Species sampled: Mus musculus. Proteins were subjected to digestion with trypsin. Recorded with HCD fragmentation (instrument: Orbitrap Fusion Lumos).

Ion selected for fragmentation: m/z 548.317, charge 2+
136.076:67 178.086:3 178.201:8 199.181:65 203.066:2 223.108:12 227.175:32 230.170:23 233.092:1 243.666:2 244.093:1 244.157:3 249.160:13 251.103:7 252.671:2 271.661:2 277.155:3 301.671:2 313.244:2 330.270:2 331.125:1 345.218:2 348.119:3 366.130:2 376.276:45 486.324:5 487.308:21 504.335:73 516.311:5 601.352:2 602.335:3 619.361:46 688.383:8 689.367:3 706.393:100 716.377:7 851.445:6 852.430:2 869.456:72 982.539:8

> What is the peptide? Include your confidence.
#1 ILYSDQK[+229.1629]: 98%

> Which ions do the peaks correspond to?
706.393 = y4, 504.335 = y2, 869.456 = y5, 136.076 = Imm-Y, 199.181 = a2, 619.361 = y3, 376.276 = y1, 227.175 = b2, 230.170 = tag ion, 487.308 = y2-NH3, 249.160 = int(LY-CO), 223.108 = int(YS-CO), 688.383 = y4-H2O, 982.539 = y6, 251.103 = int(YS), 851.445 = y5-H2O, 486.324 = y2-H2O, 689.367 = y4-NH3, 348.119 = int(YSD-H2O), 277.155 = int(LY), 602.335 = y3-NH3, 203.066 = int(SD), 366.130 = int(YSD), 601.352 = y3-H2O, 852.430 = y5-NH3, 233.092 = int(YS-H2O), 244.093 = int(DQ), 331.125 = int(SDQ)

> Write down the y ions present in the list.
y1, y2, y3, y4, y5 and y6.

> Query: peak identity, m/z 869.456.
m/z: 869.456 | Ion: y5 | Description: the last 5 residues (YSDQK), charge 1+

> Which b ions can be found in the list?
b2.